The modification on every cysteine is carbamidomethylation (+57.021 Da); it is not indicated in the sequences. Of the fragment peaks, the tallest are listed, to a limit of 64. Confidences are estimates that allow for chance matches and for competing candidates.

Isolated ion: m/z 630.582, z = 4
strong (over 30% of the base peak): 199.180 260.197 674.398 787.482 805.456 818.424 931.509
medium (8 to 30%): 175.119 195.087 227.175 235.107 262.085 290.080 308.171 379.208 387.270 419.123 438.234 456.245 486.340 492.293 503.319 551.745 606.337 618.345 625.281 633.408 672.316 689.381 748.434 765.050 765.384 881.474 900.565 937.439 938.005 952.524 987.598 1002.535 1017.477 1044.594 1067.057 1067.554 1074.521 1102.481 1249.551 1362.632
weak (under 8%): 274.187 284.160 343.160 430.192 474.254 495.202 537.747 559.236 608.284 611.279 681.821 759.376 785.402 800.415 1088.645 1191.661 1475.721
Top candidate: LICEELGDRELFLLEADKDLK, firm
Mods: only the fixed ones
Intensity explained: 38%
Cleavages seen: 14 of 20
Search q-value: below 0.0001
Protein match: Uncharacterized protein aq_1163 (aq_1163, O67227)
Species: Aquifex aeolicus
Observed mass: 2518.299 Da
Order taken from the database: G7-E10, K18-D19, L20-K21
Ions assigned: a2 = 199.180; y2 = 260.197; y7 = 818.424; y8 = 931.509; y19+++ isotope = 765.384; y6 = 689.381; b2 = 227.175; y19+++ = 765.050; y17++ = 1002.535; int(CEE) = 419.123; y15++ = 881.474; y16++ = 938.005; y9 = 1044.594; y4 = 503.319; y5 = 618.345; y18++ = 1067.057; y7-H2O = 800.415; b12 = 1475.721; int(ADKD) = 430.192; y10 = 1191.661; b10++ = 608.284
Apparently also in the isolation window: GHIAINTDDFGDFVIVR (3+), giving y1 = 175.119; b2 = 195.087; y2 = 274.187; b3 = 308.171; b4 = 379.208; y3 = 387.270; y4 = 486.340; b5 = 492.293; b6 = 606.337; y5 = 633.408; y6 = 748.434; y7 = 805.456; b9 = 937.439; y8 = 952.524; y9 = 1067.554

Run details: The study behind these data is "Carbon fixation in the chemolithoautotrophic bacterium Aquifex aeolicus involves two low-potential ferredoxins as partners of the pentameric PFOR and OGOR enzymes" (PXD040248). The origin of the sample is Aquifex aeolicus. Experimental condition: strain: VF5; material: cells; medium: SME mineral medium with thiosulfate under H2/CO2; time: late exponential phase; extract: total protein extract (5% SDS), S-Trap digestion. Digest: trypsin. Instrument and fragmentation method: Q Exactive, HCD.